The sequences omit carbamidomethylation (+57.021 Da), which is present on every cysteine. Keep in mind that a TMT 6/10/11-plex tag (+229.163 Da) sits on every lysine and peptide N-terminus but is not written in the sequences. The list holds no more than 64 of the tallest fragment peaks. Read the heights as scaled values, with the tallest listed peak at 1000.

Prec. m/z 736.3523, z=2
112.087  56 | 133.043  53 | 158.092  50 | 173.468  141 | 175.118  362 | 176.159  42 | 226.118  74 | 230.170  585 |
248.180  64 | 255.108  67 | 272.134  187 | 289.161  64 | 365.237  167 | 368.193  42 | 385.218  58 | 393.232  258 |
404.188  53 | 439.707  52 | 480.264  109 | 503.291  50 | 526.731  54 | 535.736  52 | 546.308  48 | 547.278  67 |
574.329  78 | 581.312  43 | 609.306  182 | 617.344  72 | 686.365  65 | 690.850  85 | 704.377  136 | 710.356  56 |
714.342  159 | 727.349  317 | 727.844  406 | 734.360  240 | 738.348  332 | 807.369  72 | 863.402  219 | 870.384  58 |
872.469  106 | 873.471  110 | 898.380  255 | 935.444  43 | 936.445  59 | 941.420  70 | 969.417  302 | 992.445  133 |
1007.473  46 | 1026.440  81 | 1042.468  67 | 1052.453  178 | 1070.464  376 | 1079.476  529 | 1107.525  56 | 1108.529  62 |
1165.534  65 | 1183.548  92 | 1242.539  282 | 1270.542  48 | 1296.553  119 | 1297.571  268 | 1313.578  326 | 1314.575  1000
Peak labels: 175.118 y(1) | 289.161 y(2) | 503.291 y(4) | 574.329 y(5) | 734.360 y(6) | 863.402 y(7) | 992.445 y(8) | 1079.476 y(9) | 393.232 b(1) | 480.264 b(2) | 609.306 b(3) | 738.348 b(4) | 898.380 b(5) | 969.417 b(6) | 1070.464 b(7) | 1183.548 b(8) | 158.092 y(1)-NH3 | 272.134 y(2)-NH3 | 385.218 y(3)-NH3 | 1052.453 b(7)-H2O | 1165.534 b(8)-H2O | 365.237 a(1) | 581.312 a(3) | 710.356 a(4) | 870.384 a(5) | 941.420 a(6) | 1042.468 a(7) | 727.349 prec-H2O^2 | 727.844 prec-NH3^2 | 112.087 Imm-R-NH3 | 133.043 Imm-C(cam) | 230.170 cleaved tag
Ranking:
* YSEECATLNR (very high, 99%)
Chemical formula: C58[13C]4H99N16[15N]O22S | Calculated monoisotopic mass: 1470.6976 Da | Error: -5.1 ppm | Intensity explained: 60% | Species: Chaetomium thermophilum | Stretches of unproven order: none

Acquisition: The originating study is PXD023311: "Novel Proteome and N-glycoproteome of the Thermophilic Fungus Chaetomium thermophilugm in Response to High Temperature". The analysed material came from Thermochaetoides thermophila. The sample: strain: CGMCC 3.17990; material: mycelium; medium: CCM medium; time: 3 days growth; temperature: 30, 50 and 55 °C mixed in one TMT set; fraction: 6. Digestion of the proteins employed trypsin. Fragmentation was carried out by HCD, with Q Exactive Plus as the instrument.